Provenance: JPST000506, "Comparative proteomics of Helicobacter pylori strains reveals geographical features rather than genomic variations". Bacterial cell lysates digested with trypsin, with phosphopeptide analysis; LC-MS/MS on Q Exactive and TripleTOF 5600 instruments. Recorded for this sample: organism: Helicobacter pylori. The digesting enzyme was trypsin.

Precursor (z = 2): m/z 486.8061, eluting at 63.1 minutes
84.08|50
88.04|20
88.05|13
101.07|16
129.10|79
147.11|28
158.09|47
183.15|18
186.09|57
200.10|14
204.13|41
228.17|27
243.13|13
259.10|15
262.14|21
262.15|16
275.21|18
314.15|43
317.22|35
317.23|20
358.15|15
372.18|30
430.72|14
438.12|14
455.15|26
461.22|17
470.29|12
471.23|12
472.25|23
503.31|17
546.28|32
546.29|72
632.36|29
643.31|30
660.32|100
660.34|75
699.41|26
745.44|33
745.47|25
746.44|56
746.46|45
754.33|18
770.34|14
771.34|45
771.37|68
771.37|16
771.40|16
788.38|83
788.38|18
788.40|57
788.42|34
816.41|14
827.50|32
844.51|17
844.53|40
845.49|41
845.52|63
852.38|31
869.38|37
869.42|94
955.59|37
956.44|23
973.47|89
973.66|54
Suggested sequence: KVIEEVKK
Estimated probability: 90%
PTMs: none | Calculated mass: 971.6015 Da | Precursor mass error: -4.0 ppm | Share of listed intensity explained: 12% | Backbone bonds with an ion: 6 of 7 | Protein: Chaperone protein ClpB (clpB, P71404) | Location: 259-266 | Residues the ladder does not order: E5-V6
Peaks accounted for: y1-18 (129.10); y1 (147.11); b2 (228.17); y2 (275.21); b4 (470.29); y4 (503.31); y5 (632.36); y6 (745.44); y7 (844.51)